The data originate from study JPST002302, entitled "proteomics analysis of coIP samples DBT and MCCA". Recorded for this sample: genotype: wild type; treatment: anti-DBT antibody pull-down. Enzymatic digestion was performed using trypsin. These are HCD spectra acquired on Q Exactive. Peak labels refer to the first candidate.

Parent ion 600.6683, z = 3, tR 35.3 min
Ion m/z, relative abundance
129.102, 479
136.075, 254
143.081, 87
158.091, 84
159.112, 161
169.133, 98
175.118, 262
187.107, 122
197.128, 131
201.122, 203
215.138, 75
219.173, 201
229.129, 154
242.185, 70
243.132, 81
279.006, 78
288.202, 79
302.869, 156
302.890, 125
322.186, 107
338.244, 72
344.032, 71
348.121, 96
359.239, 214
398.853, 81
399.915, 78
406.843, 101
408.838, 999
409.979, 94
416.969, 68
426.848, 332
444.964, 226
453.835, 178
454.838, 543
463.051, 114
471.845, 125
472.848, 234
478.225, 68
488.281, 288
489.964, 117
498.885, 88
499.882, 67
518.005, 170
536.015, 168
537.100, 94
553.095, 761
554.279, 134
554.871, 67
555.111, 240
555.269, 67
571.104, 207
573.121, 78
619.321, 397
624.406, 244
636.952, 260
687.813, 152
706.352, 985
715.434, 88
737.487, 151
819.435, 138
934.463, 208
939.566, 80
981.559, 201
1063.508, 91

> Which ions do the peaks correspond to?
y6 at 706.352, y5 at 619.321, y4 at 488.281, y1 at 175.118, b6 at 624.406, y3 at 359.239, y8 at 934.463, b9 at 981.559, a2 at 159.112, y2-NH3 at 229.129, b7 at 737.487, y7 at 819.435, int PVIED at 554.279, b2 at 187.107, int SME at 348.121, y9 at 1063.508, y1-NH3 at 158.091

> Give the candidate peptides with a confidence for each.
VSLKPVIEDLSMELAR, probability 99%

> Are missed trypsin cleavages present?
None were missed.

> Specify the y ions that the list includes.
y1, y3, y4, y5, y6, y7, y8 and y9.

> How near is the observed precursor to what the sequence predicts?
Calculated m/z 600.6694 implies an error of -1.8 ppm.